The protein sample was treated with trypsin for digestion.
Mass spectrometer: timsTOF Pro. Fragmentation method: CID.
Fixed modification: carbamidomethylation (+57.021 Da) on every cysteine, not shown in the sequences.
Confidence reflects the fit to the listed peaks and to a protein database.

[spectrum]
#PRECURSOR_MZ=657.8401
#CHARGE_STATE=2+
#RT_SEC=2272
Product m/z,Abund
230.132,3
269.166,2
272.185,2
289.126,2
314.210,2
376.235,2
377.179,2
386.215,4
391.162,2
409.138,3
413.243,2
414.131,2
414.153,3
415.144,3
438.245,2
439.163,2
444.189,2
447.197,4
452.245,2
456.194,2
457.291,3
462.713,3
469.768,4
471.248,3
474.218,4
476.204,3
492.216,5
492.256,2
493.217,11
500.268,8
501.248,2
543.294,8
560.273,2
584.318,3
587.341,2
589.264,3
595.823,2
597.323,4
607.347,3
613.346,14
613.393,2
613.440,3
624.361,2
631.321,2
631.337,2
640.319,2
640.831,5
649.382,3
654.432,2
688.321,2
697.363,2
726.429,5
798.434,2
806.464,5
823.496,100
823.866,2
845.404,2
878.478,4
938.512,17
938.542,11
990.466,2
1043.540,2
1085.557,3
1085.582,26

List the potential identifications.
#1 TQFDPLLNNPR: 99%

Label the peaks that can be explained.
ion	m/z
b3	377.179
y3	386.215
QFD internal	391.162
y8(2+)	469.768
b4	492.216
y4	500.268
y9(2+)	543.294
b5	589.264
y5	613.346
y6	726.429
y7-NH3	806.464
y7	823.496
y8	938.512
b9	1043.540
y9	1085.582